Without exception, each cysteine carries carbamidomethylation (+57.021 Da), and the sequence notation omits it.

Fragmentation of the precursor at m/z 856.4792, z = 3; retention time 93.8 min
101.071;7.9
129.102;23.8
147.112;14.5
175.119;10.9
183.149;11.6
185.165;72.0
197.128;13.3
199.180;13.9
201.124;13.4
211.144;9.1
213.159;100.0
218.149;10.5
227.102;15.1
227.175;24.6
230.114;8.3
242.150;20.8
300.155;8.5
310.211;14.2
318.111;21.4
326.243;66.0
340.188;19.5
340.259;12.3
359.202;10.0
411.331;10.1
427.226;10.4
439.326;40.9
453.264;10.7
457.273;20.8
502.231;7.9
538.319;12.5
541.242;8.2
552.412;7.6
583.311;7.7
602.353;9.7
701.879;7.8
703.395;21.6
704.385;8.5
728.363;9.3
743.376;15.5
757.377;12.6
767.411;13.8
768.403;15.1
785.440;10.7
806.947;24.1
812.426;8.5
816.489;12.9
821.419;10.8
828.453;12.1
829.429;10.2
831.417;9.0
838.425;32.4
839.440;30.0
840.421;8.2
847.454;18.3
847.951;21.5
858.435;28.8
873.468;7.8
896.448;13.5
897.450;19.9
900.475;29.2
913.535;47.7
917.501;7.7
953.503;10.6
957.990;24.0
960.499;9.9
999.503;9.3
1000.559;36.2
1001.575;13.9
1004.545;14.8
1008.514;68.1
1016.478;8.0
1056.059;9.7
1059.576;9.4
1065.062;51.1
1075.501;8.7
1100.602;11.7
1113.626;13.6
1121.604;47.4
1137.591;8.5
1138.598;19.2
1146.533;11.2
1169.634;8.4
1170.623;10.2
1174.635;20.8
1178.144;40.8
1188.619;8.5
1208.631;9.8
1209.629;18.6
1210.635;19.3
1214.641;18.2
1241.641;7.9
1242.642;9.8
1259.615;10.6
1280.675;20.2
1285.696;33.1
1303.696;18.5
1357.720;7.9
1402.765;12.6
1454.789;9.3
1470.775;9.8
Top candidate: VIILLTDGTNNKGDISPLTAAEIAK
ID confidence: confident
Runners-up: none
Molecular formula: C113H195N29O38
Theoretical neutral mass: 2566.4218 Da
Precursor error: -2.3 ppm
Share of listed intensity explained: 51%
Bonds covered: 15 of 24
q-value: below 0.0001
Order not shown by the fragments: V1-I2, G8-K12, G13-D14, A20-I23
What each peak is:
y1-H2O: 129.10
y1: 147.11
internal PL-CO: 183.15
a2: 185.17
internal II-CO: 199.18
y2-NH3: 201.12
internal PL: 211.14
b2: 213.16
y2: 218.15
internal II: 227.18
b3: 326.24
internal IIL: 340.26
a4: 411.33
b4: 439.33
y9(2+): 457.27
b5: 552.41
internal PLTAAE: 583.31
y6: 602.35
y7: 703.40
y16-H2O(2+): 812.43
y8: 816.49
y18(2+): 900.48
y9: 913.54
y19(2+): 957.99
y20-H2O(2+): 999.50
y10: 1000.56
y20(2+): 1008.51
y21-H2O(2+): 1056.06
y21(2+): 1065.06
y22(2+): 1121.60
y23-NH3(2+): 1169.63
y23(2+): 1178.14
y13: 1285.70
b14: 1454.79
Likely interfering peptide: MADIAAQLEGTAYVTR (2+), giving y1 175.12, b3 318.11, b5 502.23, y8 896.45, y10 1137.59, y11 1208.63

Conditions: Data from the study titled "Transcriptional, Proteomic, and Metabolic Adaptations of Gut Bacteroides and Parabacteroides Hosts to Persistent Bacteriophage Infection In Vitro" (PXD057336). Cleaved with trypsin. Spectra were acquired by HCD fragmentation; the instrument was Orbitrap Exploris 480.